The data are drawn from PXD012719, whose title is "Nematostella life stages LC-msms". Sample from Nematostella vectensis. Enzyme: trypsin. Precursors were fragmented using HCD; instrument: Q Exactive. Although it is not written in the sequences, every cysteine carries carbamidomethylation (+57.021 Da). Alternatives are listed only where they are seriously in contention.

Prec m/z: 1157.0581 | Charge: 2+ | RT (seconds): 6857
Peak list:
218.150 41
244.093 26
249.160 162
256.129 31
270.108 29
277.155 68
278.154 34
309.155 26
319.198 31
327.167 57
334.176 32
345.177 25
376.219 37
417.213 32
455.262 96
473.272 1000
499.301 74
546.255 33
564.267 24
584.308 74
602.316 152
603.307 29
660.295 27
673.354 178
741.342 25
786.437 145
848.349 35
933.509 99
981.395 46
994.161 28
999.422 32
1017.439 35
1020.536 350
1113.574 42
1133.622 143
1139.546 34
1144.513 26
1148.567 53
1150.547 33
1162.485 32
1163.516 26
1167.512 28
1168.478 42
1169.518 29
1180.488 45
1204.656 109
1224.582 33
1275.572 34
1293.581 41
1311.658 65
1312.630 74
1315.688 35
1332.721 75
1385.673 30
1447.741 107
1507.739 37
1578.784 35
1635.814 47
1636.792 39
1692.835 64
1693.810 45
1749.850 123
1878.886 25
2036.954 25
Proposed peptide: YIGTEGGGMDQAISFLAEPGTAK, very strong, 99%
Calculated monoisotopic mass: 2312.0995 Da; Intensity explained: 78%; Bonds covered: 20 of 22; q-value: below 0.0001; Protein match: N-acetylgalactosamine kinase (NEMVEDRAFT_v1g197607, A7RIH5); Location: 172-194; Protein's organism: Nematostella vectensis; Neutral mass: 2312.102 Da; Order not fixed by the main ion series: Y1-I2, A22-K23
Marked peaks:
- y5, 473.272
- y10, 1020.536
- y7, 673.354
- a2, 249.160
- y6, 602.316
- y8, 786.437
- y11, 1133.622
- y18, 1749.850
- y12, 1204.656
- y14, 1447.741
- y9, 933.509
- y5-H2O, 455.262
- y13, 1332.721
- y6-H2O, 584.308
- b2, 277.155
- y17, 1692.835
- internal PGTA, 327.167
- y16, 1635.814
- b10, 981.395
- b12, 1180.488
- b13, 1293.581
- y2, 218.150
- y4, 376.219
- y15, 1578.784
- y13-NH3, 1315.688
- b13-H2O, 1275.572
- b5-H2O, 546.255
- b3, 334.176
- b12-H2O, 1162.485
- b4-H2O, 417.213
- internal PGT, 256.129
- y3, 319.198
- b7-H2O, 660.295
- internal DQ, 244.093
- y19, 1878.886
- y21, 2036.954
- b5, 564.267